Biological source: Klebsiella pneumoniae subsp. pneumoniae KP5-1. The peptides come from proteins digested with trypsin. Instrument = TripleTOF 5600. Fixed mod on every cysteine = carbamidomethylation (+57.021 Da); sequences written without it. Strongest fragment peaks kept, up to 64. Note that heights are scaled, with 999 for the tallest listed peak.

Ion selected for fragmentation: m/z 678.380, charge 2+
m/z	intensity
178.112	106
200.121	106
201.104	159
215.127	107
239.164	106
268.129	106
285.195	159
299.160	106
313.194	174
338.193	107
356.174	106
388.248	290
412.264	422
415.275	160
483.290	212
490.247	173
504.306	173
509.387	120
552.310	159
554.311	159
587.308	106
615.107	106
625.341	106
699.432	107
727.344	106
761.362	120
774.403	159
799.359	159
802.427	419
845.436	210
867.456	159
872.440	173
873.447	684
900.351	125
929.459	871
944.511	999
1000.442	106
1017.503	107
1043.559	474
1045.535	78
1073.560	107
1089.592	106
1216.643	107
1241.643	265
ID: AGAIVAAADEVLAGK
Est. probability: 0.90
Other candidates: n/a
PTMs: none
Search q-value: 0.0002
Precursor neutral mass: 1354.745 Da
Order not fixed by the main ion series: A1-I4, D9-V11, L12-K15
Fragment assignments: y10 at 944.511, y9 at 873.447, y11 at 1043.559, b5 at 412.264, y8 at 802.427, y4 at 388.248, b6 at 483.290, b4 at 313.194, a4 at 285.195, b7 at 554.311, b8 at 625.341